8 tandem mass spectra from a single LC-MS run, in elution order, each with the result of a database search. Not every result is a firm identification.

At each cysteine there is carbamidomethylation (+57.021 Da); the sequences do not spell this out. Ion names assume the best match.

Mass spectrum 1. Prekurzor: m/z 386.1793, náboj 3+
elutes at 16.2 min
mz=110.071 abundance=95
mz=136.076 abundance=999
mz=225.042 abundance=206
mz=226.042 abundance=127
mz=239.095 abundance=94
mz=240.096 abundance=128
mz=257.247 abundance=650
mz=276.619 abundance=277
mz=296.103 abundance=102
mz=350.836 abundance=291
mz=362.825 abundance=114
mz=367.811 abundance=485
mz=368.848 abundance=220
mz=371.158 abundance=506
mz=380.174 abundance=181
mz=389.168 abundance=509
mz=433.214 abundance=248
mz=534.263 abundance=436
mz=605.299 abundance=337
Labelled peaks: 433.214 [y4]; 534.263 [y5 +T]; 605.299 [y6 +A]; 389.168 [b3 +HNH]; 276.619 [b4²⁺ +Y]; 371.158 [b3-H2O]; 380.174 [precursor-H2O³⁺]; 110.071 [Imm-H]; 136.076 [Imm-Y]
Putative peptide: HNHYATGSNR
P(correct): 0.90
Other contenders: none in contention
Modified residues: none
Explained intensity: 60%
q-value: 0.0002

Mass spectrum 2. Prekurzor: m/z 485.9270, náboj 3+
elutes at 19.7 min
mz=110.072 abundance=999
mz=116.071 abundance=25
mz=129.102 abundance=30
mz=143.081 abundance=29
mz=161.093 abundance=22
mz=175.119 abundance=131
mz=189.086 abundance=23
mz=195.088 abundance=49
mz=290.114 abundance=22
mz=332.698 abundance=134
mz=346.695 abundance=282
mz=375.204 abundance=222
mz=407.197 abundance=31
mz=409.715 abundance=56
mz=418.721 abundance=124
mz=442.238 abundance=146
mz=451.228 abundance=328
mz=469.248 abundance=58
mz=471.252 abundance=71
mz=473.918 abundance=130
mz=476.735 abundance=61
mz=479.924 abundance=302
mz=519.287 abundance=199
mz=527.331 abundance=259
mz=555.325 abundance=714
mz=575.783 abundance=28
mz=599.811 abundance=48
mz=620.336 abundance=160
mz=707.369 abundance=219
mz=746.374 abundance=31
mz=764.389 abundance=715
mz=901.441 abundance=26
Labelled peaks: 175.119 [y1 +R]; 519.287 [y5]; 620.336 [y6 +T]; 707.369 [y7 +S]; 764.389 [y8 +G]; 901.441 [y9 +H]; 451.228 [y9²⁺]; 599.811 [y12²⁺ +PSL]; 442.238 [b4]; 555.325 [b5 +L]; 346.695 [b6²⁺ +H]; 375.204 [b7²⁺ +G]; 418.721 [b8²⁺ +S]; 469.248 [b9²⁺ +T]; 746.374 [y8-H2O]; 409.715 [b8-H2O²⁺]; 575.783 [b12-H2O²⁺]; 527.331 [a5]; 479.924 [precursor-H2O³⁺]; 161.093 [internal ST-CO]; 189.086 [internal ST]; 195.088 [internal HG]; 110.072 [Imm-H]
Putative peptide: RTPSLHGSTGSSIR
P(correct): 0.99
Other contenders: none in contention
Modified residues: none
Explained intensity: 91%
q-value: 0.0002

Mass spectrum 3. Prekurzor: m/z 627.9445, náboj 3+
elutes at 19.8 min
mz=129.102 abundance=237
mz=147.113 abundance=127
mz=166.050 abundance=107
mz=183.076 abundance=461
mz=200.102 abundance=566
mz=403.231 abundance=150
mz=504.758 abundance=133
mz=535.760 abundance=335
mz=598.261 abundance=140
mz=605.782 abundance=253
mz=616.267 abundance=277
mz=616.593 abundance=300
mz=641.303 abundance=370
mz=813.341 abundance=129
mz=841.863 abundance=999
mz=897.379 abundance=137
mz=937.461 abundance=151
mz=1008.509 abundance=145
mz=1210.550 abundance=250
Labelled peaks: 147.113 [y1 +K]; 403.231 [y5]; 937.461 [y10]; 1008.509 [y11 +A]; 504.758 [y11²⁺]; 1210.550 [y13 +SD]; 605.782 [y13²⁺]; 641.303 [y14²⁺ +A]; 813.341 [y17²⁺ +NDD]; 841.863 [y18²⁺ +G]; 200.102 [b2 +AQ]; 129.102 [y1-H2O]; 897.379 [y19-NH3²⁺]; 183.076 [b2-NH3]
Putative peptide: AQGNDDASDAGGEYKGGAAK
P(correct): 0.90
Other contenders: none in contention
Modified residues: none
Explained intensity: 78%
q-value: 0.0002

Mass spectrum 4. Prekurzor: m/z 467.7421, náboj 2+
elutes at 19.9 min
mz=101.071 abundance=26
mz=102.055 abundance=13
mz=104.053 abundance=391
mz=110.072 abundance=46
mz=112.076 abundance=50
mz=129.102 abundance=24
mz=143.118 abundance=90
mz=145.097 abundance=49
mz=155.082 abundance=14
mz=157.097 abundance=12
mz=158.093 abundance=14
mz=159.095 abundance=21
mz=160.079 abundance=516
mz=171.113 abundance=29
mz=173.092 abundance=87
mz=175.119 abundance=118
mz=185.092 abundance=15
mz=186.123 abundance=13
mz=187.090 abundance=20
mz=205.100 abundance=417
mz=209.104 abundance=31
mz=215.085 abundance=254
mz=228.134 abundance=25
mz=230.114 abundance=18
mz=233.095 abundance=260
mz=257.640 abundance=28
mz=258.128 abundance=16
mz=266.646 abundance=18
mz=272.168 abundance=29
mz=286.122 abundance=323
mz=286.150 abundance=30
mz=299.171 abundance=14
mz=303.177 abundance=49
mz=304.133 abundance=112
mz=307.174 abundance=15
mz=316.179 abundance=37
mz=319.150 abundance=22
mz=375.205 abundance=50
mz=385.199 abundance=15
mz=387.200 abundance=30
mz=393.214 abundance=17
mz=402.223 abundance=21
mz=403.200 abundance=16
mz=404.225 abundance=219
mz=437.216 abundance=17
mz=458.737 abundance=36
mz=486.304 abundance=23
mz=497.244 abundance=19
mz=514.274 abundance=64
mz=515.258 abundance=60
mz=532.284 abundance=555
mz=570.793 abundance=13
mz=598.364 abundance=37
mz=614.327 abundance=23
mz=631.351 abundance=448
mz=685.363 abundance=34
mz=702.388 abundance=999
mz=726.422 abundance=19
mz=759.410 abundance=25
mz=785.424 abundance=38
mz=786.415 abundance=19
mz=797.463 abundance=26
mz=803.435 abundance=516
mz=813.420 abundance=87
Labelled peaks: 175.119 [y1 +R]; 303.177 [y2 +Q]; 404.225 [y3 +T]; 532.284 [y4 +Q]; 266.646 [y4²⁺]; 631.351 [y5 +V]; 316.179 [y5²⁺]; 702.388 [y6 +A]; 803.435 [y7 +T]; 402.223 [y7²⁺]; 233.095 [b2 +MT]; 304.133 [b3 +A]; 403.200 [b4 +V]; 158.093 [y1-NH3]; 286.150 [y2-NH3]; 387.200 [y3-NH3]; 514.274 [y4-H2O]; 515.258 [y4-NH3]; 257.640 [y4-H2O²⁺]; 614.327 [y5-NH3]; 307.174 [y5-H2O²⁺]; 685.363 [y6-NH3]; 785.424 [y7-H2O]; 786.415 [y7-NH3]; 393.214 [y7-H2O²⁺]; 215.085 [b2-H2O]; 286.122 [b3-H2O]; 205.100 [a2]; 375.205 [a4]; 458.737 [precursor-H2O²⁺]; 143.118 [internal AV-CO]; 145.097 [internal TA-CO]; 155.082 [internal TA-H2O]; 171.113 [internal AV]; 173.092 [internal TA]; 228.134 [internal VQ]; 230.114 [internal QT]; 299.171 [internal AVQ]; 101.071 [Imm-Q]; 104.053 [Imm-M]
Putative peptide: MTAVQTQR
P(correct): 0.99
Other contenders: none in contention
Modified residues: none
Explained intensity: 83%
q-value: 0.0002

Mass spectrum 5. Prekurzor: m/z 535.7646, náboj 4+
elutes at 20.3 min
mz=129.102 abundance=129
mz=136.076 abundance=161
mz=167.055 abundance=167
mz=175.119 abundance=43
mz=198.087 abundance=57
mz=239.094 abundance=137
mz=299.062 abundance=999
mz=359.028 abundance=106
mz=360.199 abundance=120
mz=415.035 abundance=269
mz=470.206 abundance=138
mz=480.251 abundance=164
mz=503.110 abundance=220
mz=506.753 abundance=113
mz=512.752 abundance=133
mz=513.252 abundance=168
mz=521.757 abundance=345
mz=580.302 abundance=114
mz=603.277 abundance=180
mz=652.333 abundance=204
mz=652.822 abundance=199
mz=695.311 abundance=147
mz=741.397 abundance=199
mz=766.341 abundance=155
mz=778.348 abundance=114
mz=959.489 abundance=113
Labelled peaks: 959.489 [y9]; 480.251 [y9²⁺]; 580.302 [y11²⁺ +SL]; 652.333 [y13²⁺ +GS]; 695.311 [b7]; 766.341 [b8 +A]; 129.102 [y1-H2O]
Putative peptide: AAQHSAEAAGSSLGESRPATNK
P(correct): 0.60
Other contenders: another sequence or form (0.40)

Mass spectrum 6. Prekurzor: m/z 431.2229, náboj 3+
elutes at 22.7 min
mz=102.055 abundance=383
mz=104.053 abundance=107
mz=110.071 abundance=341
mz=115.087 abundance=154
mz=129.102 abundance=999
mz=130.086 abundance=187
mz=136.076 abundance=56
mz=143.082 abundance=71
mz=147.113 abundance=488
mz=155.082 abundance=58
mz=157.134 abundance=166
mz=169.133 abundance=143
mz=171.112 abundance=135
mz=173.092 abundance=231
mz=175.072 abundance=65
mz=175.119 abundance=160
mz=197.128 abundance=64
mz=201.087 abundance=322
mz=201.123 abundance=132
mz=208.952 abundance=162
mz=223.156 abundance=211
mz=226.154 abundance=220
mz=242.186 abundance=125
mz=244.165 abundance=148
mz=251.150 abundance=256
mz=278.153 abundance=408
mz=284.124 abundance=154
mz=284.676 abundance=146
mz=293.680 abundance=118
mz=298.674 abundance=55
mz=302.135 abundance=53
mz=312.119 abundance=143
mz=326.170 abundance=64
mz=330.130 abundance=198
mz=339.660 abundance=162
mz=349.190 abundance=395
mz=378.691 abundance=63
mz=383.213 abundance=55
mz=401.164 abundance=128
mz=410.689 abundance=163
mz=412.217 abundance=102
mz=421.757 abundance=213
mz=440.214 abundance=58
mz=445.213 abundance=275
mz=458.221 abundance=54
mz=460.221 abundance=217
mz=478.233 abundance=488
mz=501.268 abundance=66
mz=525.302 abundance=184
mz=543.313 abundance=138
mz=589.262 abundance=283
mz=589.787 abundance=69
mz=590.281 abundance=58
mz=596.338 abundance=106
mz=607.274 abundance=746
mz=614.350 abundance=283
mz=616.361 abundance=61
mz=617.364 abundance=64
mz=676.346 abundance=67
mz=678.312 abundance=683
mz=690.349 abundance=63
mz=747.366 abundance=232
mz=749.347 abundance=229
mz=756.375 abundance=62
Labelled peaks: 147.113 [y1 +K]; 278.153 [y2 +M]; 349.190 [y3 +A]; 478.233 [y4 +E]; 607.274 [y5 +E]; 678.312 [y6 +A]; 339.660 [y6²⁺]; 749.347 [y7 +A]; 589.787 [y11²⁺]; 242.186 [b2 +LK]; 543.313 [b5 +EAT]; 614.350 [b6 +A]; 129.102 [y1-H2O]; 130.086 [y1-NH3]; 460.221 [y4-H2O]; 589.262 [y5-H2O]; 525.302 [b5-H2O]; 596.338 [b6-H2O]; 298.674 [b6-H2O²⁺]; 115.087 [internal AA-CO]; 143.082 [internal AA]; 155.082 [internal AT-H2O]; 173.092 [internal AT]; 201.087 [internal EA]; 284.124 [internal EAT-H2O]; 302.135 [internal EAT]; 312.119 [internal AEE-H2O]; 330.130 [internal AEE]; 401.164 [internal AAEE]; 102.055 [Imm-E]; 104.053 [Imm-M]
Putative peptide: LKEATAAEEAMK
P(correct): 0.99
Other contenders: none in contention
Modified residues: none
Explained intensity: 66%
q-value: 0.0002

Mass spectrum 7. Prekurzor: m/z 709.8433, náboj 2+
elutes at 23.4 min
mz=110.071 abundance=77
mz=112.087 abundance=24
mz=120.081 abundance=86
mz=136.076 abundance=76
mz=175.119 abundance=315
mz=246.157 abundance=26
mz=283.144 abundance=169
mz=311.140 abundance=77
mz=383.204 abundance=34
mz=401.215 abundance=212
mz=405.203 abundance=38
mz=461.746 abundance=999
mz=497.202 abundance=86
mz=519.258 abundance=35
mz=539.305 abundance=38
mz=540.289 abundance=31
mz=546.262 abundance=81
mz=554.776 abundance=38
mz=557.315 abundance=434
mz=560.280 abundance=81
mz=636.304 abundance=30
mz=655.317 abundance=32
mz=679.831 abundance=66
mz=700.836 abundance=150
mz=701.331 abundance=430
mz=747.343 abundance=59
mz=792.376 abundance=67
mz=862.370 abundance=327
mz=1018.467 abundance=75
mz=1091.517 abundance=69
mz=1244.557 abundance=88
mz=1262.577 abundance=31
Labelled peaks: 175.119 [y1 +R]; 401.215 [y3 +PE]; 557.315 [y4 +R]; 405.203 [y6²⁺ +HD]; 461.746 [y7²⁺ +L]; 519.258 [y8²⁺ +D]; 554.776 [y9²⁺ +A]; 636.304 [y10²⁺ +Y]; 311.140 [b2 +FY]; 497.202 [b4 +AD]; 747.343 [b6 +LH]; 862.370 [b7 +D]; 1018.467 [b8 +R]; 1244.557 [b10 +PE]; 383.204 [y3-H2O]; 539.305 [y4-H2O]; 540.289 [y4-NH3]; 655.317 [y5-NH3]; 792.376 [y6-NH3]; 1091.517 [y9-NH3]; 546.262 [y9-NH3²⁺]; 283.144 [a2]; 700.836 [precursor-H2O²⁺]; 701.331 [precursor-NH3²⁺]; 110.071 [Imm-H]; 112.087 [Imm-R-NH3]; 120.081 [Imm-F]; 136.076 [Imm-Y]
Putative peptide: FYADLHDRPER
P(correct): 0.99
Other contenders: none in contention
Modified residues: none
Explained intensity: 95%
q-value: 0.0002

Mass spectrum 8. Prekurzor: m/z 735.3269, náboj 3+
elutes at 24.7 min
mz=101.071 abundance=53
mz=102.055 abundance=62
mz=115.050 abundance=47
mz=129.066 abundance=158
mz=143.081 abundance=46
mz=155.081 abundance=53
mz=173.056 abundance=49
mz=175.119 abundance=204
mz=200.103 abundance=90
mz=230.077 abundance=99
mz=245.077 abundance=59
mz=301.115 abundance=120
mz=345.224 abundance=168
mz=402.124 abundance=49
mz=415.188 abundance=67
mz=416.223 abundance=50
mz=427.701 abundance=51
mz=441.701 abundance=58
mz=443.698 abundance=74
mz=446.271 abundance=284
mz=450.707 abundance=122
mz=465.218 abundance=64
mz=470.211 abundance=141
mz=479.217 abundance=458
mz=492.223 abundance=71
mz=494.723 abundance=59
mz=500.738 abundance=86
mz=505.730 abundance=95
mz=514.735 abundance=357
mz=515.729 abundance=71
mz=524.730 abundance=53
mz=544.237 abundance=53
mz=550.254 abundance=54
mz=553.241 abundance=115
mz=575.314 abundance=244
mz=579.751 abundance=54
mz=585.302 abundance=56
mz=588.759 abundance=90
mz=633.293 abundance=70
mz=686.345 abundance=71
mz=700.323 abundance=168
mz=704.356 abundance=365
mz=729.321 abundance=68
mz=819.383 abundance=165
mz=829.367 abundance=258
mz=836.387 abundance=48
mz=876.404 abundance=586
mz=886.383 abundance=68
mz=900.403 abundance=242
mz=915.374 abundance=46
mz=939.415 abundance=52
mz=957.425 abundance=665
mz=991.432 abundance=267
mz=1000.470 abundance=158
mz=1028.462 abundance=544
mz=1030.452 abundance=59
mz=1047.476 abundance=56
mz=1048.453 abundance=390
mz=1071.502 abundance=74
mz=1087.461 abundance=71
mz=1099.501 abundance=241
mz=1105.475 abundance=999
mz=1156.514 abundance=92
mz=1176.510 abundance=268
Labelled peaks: 175.119 [y1 +R]; 345.224 [y3 +GL]; 446.271 [y4 +T]; 575.314 [y5 +E]; 704.356 [y6 +E]; 819.383 [y7 +D]; 876.404 [y8 +G]; 991.432 [y9 +D]; 1048.453 [y10 +G]; 524.730 [y10²⁺]; 1105.475 [y11 +G]; 553.241 [y11²⁺]; 1176.510 [y12 +A]; 588.759 [y12²⁺]; 585.302 [b5]; 700.323 [b6 +D]; 829.367 [b7 +E]; 415.188 [b7²⁺]; 900.403 [b8 +A]; 450.707 [b8²⁺]; 957.425 [b9 +G]; 479.217 [b9²⁺]; 1028.462 [b10 +A]; 514.735 [b10²⁺]; 1099.501 [b11 +A]; 550.254 [b11²⁺]; 1156.514 [b12 +G]; 686.345 [y6-H2O]; 515.729 [y10-H2O²⁺]; 1087.461 [y11-H2O]; 544.237 [y11-H2O²⁺]; 579.751 [y12-H2O²⁺]; 441.701 [b8-H2O²⁺]; 939.415 [b9-H2O]; 470.211 [b9-H2O²⁺]; 505.730 [b10-H2O²⁺]; 1000.470 [a10]; 1071.502 [a11]; 729.321 [precursor-H2O³⁺]; 101.071 [internal AG-CO]; 115.050 [internal GG]; 129.066 [internal AG]; 143.081 [internal AA]; 173.056 [internal GD]; 200.103 [internal AGA]; 230.077 [internal GGD]; 245.077 [internal ED]; 301.115 [internal AGGD]; 102.055 [Imm-E]
Putative peptide: ALREDDEAGAAGGDGDEETGLR
P(correct): 0.99
Other contenders: none in contention
Modified residues: none
Explained intensity: 91%
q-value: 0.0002

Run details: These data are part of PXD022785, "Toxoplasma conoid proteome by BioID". Species sampled: Toxoplasma gondii RH. Sample conditions: strain: RH Δku80 TATi; material: tachyzoites; treatment: biotin; dose: 150 µM; time: 24 h; medium: ED1 medium in human foreskin fibroblasts; extract: streptavidin pulldown. The proteins underwent trypsin digestion. The instrument in this experiment was Q Exactive.